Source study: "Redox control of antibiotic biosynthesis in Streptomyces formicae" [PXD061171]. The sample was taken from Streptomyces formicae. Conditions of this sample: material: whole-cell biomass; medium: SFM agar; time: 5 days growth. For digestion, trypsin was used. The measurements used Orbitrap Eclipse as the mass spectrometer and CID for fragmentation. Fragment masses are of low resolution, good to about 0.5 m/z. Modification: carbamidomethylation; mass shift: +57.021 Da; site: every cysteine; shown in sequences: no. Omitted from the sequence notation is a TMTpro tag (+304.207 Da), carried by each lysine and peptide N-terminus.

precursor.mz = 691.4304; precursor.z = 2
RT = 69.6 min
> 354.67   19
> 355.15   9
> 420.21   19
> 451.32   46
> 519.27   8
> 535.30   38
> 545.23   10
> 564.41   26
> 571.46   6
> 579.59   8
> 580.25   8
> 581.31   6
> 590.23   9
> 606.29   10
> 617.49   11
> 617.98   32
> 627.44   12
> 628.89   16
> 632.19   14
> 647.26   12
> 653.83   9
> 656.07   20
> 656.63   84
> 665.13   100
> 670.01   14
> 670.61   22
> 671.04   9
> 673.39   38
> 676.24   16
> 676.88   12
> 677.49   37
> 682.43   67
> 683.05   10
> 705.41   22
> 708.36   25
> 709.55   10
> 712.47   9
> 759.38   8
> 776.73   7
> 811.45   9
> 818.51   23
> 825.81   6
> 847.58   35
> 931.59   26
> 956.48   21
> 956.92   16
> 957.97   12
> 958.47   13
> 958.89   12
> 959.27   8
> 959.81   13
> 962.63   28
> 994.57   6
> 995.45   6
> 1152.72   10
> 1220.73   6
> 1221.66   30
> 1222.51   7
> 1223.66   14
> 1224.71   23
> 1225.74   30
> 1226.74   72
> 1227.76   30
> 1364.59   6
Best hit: DDAVLLK
Estimated confidence: almost certain
Alternatives: none in contention
Modified residues: only the fixed ones; Monoisotopic mass: 1380.8474 Da; Bonds covered: 6 of 6; From protein: Putative membrane protein (KY5_2045, A0A291Q6F1); Precursor neutral mass: 1380.846 Da; Residues the ladder does not order: none
Peak labels: b1+ at 420.21, y1+ at 451.32, b2+ at 535.30, y2+ at 564.41, b3+ at 606.29, y3+ at 677.49, precursor-H2O++ at 682.43, b4+ at 705.41, y4+ at 776.73, b5+ at 818.51, y5+ at 847.58, b6+ at 931.59, y6+ at 962.63